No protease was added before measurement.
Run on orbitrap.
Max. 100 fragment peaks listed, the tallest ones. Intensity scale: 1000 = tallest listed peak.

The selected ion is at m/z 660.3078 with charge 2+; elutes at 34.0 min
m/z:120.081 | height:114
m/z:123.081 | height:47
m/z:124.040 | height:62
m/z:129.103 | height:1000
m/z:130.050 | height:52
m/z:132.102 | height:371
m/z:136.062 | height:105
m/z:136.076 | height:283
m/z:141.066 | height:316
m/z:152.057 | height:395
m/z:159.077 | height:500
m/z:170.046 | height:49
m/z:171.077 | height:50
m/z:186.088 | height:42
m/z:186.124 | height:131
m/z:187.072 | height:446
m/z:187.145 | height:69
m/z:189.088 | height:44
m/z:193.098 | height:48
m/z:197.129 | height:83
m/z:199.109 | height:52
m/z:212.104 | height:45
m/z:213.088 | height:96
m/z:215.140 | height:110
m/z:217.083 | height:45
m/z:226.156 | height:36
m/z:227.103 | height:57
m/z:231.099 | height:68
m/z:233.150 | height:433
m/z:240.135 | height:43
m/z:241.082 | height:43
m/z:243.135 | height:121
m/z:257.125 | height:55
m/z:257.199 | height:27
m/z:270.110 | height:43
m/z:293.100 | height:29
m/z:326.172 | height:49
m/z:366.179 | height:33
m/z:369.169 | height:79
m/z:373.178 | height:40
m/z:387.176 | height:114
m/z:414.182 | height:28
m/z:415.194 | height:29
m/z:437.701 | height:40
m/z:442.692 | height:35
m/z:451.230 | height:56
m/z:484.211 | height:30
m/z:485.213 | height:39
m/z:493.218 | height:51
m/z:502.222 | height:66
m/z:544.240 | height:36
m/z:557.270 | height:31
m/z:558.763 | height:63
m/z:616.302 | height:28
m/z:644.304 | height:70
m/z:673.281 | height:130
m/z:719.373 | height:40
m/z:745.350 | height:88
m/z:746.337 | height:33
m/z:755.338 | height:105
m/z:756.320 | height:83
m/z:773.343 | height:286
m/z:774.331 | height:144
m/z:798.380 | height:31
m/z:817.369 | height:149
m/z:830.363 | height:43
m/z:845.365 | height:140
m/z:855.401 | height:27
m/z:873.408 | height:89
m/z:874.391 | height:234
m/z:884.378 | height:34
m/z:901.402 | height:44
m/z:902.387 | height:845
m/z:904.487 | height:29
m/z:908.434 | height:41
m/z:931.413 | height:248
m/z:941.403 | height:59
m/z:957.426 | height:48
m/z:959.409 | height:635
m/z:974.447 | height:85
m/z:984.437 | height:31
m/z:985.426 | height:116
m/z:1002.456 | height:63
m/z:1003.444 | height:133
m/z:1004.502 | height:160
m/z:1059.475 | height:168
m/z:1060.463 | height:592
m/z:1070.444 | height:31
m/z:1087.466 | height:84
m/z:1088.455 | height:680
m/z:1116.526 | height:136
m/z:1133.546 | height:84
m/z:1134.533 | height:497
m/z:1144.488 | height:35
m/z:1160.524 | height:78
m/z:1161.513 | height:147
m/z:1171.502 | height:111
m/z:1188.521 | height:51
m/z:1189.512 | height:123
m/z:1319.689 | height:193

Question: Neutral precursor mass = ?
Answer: Subtract 1.00728 from the m/z and multiply the result by 2: 1318.601 Da.

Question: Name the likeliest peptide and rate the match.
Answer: {"REEEETAGGQTL": "almost certain"}

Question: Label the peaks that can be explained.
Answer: y(1) (132.102) | internal-AGG (186.088) | y(2)-H2O (215.140) | y(2) (233.150) | b(7)-H2O++ (414.182) | b(3) (415.194) | b(8)-H2O++ (442.692) | b(4) (544.240) | b(5) (673.281) | a(6) (746.337) | b(6)-H2O (756.320) | b(6) (774.331) | a(7) (817.369) | b(7) (845.365) | a(8) (874.391) | b(8)-H2O (884.378) | b(8) (902.387) | a(9) (931.413) | b(9)-H2O (941.403) | b(9) (959.409) | a(10) (1059.475) | b(10)-NH3 (1070.444) | b(10) (1087.466) | a(11) (1160.524) | b(11)-NH3 (1171.502) | b(11) (1188.521)

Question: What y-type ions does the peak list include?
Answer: y1 and y2.